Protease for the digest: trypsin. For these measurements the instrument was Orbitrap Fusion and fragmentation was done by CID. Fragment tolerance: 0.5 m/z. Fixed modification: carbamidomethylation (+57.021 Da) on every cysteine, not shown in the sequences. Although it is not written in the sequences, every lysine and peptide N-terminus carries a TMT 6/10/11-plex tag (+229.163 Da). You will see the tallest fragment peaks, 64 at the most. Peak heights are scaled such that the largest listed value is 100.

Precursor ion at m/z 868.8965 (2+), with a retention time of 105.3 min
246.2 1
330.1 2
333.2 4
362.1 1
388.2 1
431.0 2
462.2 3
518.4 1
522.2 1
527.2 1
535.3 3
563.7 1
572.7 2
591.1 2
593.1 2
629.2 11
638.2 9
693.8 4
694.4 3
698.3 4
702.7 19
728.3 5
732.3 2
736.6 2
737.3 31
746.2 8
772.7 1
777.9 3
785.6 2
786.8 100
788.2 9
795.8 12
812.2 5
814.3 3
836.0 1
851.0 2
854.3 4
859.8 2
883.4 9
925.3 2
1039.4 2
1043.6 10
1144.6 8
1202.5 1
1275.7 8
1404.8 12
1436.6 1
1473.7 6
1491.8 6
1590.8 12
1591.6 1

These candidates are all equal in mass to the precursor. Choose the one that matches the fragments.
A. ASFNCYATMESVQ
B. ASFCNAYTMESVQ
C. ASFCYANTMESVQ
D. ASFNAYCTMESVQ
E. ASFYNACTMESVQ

(E)
The number of matched b and y ions is 15 for A, 15 for B, 15 for C, 17 for D and 21 for E.

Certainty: confident, 99%
Peak identities: b10 (1404.8); b12 (1590.8); b7 (1043.6); b6 (883.4); b9 (1275.7); b8 (1144.6); b11 (1491.8); b11-H2O (1473.7); b5 (812.2); y7 (854.3); b4 (698.3); y3 (333.2); y4 (462.2); b3 (535.3); y6 (694.4); b12 isotope (1591.6); y2 (246.2)